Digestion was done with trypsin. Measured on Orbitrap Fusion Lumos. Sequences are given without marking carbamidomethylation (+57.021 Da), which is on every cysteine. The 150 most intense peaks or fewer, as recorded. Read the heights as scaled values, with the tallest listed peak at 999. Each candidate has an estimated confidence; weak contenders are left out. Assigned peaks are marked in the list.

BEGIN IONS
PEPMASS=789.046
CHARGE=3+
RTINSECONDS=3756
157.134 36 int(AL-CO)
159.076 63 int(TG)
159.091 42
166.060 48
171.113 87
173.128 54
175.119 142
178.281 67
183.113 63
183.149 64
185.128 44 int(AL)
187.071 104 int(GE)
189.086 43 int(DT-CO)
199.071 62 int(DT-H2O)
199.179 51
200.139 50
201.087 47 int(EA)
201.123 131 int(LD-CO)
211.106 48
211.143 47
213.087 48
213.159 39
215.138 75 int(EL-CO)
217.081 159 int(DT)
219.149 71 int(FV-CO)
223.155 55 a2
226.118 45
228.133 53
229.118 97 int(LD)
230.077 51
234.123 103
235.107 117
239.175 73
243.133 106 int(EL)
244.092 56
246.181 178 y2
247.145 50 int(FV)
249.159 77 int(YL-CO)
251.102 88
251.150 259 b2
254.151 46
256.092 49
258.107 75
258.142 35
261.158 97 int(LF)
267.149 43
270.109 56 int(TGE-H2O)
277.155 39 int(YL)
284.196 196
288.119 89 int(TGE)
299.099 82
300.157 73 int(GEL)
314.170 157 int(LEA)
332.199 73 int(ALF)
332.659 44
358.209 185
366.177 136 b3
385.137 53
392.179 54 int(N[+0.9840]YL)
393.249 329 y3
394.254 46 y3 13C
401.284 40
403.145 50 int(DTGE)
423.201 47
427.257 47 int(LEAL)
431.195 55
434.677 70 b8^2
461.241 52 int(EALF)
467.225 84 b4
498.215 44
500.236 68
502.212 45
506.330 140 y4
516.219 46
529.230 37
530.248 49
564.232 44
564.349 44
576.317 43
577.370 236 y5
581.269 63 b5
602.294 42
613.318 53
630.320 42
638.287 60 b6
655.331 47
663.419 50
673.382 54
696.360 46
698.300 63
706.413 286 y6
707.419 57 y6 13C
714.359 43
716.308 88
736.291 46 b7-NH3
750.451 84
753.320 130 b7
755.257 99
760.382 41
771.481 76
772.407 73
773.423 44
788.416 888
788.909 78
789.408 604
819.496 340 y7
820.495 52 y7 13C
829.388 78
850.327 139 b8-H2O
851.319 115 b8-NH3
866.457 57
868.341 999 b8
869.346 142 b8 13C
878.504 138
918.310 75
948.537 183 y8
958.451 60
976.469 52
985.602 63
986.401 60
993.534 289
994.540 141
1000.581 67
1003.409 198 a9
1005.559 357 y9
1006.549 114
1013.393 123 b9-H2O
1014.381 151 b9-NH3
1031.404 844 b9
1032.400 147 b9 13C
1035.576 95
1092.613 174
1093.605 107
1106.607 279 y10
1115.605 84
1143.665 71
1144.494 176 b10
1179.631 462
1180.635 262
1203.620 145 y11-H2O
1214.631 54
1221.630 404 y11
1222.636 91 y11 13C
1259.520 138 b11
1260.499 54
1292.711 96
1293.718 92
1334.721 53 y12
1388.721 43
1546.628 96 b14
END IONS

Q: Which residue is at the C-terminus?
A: Lysine (K).

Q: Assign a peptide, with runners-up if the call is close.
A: LHDTNGDN[+0.9840]YLDTGELEALFVK (0.98)

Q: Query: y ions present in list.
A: y2, y3, y4, y5, y6, y7, y8, y9, y10, y11 and y12.

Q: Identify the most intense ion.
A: m/z 868.341 is assigned as b8, that is, the first 8 residues (LHDTNGDN), charge 1+.